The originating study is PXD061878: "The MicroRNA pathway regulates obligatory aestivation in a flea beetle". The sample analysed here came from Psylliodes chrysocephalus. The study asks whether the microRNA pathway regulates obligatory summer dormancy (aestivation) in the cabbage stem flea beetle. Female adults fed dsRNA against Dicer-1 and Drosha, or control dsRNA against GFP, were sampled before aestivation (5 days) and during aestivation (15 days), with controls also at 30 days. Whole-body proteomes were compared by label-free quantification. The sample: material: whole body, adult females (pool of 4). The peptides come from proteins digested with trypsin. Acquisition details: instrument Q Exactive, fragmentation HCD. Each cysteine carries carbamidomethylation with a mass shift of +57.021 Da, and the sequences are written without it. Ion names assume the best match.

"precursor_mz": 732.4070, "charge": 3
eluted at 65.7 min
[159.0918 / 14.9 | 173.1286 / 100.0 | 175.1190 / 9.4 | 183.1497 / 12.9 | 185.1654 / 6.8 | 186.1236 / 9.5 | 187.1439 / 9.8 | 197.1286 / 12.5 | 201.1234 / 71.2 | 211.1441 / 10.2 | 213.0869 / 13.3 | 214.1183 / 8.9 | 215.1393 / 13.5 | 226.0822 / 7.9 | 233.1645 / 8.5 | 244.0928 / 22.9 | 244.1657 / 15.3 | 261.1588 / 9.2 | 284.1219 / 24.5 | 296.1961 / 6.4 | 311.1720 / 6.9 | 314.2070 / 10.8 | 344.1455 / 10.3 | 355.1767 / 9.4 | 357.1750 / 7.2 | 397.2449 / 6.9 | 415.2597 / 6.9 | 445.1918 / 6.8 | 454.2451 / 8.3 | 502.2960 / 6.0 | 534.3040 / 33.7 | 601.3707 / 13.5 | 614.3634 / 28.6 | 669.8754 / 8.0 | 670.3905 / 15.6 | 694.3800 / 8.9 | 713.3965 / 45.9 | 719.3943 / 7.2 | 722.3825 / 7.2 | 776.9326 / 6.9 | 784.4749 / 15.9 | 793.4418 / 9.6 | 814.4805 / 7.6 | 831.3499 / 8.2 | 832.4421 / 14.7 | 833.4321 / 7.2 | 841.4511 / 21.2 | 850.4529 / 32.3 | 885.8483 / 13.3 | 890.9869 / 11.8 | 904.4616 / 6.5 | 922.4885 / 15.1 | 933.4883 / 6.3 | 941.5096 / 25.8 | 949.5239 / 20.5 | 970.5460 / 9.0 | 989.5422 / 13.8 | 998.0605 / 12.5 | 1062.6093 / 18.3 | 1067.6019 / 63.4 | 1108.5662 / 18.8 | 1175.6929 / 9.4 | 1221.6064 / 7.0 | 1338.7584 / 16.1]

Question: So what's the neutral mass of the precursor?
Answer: A neutral mass of 2194.199 Da follows from (m/z − 1.00728) × 3.

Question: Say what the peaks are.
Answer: 173.1286 (a2), 187.1439 (internal-IT-28), 197.1286 (internal-IT-18), 201.1234 (b2), 215.1393 (internal-IT), 296.1961 (b3-18), 314.2070 (b3), 344.1455 (internal-VED), 397.2449 (b4-18), 415.2597 (b4), 445.1918 (internal-TVED), 502.2960 (y4), 669.8754 (y11^2+), 713.3965 (y6), 776.9326 (y13^2+), 832.4421 (y14-18^2+), 833.4321 (y7-17), 841.4511 (y14^2+), 850.4529 (y7), 890.9869 (y15^2+), 941.5096 (y16^2+), 949.5239 (y8), 989.5422 (y17-17^2+), 998.0605 (y17^2+), 1062.6093 (y9), 1175.6929 (y10), 1338.7584 (y11)

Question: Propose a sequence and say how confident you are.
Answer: TVITVEDVYLLVHPNQQVK
Assignment confidence: 0.99